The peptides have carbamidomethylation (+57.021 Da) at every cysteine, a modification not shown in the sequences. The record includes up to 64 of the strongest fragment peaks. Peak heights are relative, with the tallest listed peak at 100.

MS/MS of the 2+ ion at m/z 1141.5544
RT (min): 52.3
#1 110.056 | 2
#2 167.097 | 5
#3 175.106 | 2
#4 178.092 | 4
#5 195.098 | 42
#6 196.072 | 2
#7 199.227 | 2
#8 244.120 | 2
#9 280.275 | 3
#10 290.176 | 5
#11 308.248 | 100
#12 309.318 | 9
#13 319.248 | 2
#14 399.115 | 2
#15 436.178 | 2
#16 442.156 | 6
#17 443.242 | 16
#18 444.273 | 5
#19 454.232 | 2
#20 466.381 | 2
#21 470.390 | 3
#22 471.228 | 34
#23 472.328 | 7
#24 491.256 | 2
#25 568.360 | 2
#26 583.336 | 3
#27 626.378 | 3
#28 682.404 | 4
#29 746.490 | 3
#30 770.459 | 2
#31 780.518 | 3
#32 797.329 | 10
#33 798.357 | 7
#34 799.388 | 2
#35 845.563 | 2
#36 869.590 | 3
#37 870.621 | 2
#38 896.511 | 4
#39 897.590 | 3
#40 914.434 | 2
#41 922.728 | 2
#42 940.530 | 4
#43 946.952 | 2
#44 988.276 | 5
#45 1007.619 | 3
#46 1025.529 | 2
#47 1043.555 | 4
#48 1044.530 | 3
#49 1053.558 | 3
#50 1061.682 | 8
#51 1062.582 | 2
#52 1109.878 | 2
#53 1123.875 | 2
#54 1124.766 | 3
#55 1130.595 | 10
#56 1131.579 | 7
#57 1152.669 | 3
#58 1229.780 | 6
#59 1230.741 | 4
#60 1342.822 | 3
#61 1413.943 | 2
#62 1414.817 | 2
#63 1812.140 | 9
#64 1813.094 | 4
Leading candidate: GHLYPTEAALVSFVGNCFSGR (prob. 0.60)
Measured neutral mass: 2281.094 Da
Peak labels: 443.242 is a4 | 471.228 is b4 | 797.329 is y7 | 1044.530 is y19²⁺

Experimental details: Experimental condition: run type: standard. Fragmentation | HCD. These are synthetic peptides, not a digest.